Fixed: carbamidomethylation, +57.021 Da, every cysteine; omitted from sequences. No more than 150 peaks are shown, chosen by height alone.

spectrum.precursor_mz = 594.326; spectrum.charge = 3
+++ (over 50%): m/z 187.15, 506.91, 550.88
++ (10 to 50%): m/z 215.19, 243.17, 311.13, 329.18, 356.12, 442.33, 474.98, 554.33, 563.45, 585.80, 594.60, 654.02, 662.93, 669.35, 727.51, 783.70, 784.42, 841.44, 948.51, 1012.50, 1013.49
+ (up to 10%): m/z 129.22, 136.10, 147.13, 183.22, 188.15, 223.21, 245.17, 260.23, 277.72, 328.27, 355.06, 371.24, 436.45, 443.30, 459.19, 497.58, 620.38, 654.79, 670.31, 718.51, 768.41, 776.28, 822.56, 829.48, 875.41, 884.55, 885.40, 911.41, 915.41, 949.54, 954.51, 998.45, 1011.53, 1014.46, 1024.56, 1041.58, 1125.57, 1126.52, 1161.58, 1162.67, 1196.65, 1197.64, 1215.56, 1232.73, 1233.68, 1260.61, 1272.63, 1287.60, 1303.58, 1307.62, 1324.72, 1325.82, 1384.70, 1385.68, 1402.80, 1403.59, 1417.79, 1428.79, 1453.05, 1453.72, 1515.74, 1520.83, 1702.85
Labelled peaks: 187.15 a2, 215.19 b2, 277.72 y5++, 328.27 b3, 442.33 y12+++, 506.91 y9++, 554.33 y5, 563.45 y10++, 662.93 y12++, 669.35 y6, 670.31 y6 13C, 718.51 y13-H2O++, 727.51 y13++, 768.41 y7, 783.70 y14++, 915.41 y8, 1012.50 y9, 1125.57 y10, 1126.52 y10 13C, 1196.65 y11, 1197.64 y11 13C, 1324.72 y12, 1325.82 y12 13C, 1453.72 y13
Top hit: TIIEQALPM[Oxidation]VN[Deamidated]GPKPR
Estimated confidence: very strong, 98%
Bonds covered: 10 of 15; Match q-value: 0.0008; Protein: Vitellogenin 2 (vtg2, Q1MTC4); Location: 746-761; Organism: Danio rerio; Measured neutral mass: 1779.956 Da; Residues whose order the peaks leave open: T1-I2, G12-R16

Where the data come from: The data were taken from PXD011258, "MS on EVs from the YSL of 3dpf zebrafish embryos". Biological source: Danio rerio. Embryos dissociated with collagenase I; exosomes isolated from supernatant by ultracentrifugation; GFP-trap enrichment; nanoLC C18 100 min gradient on Orbitrap Fusion, HCD with ion trap MS2. Conditions of this sample: material: extracellular vesicles. The digesting enzyme was trypsin. Data were collected with HCD fragmentation on LTQ Orbitrap. Fragment tolerance: 0.5 m/z.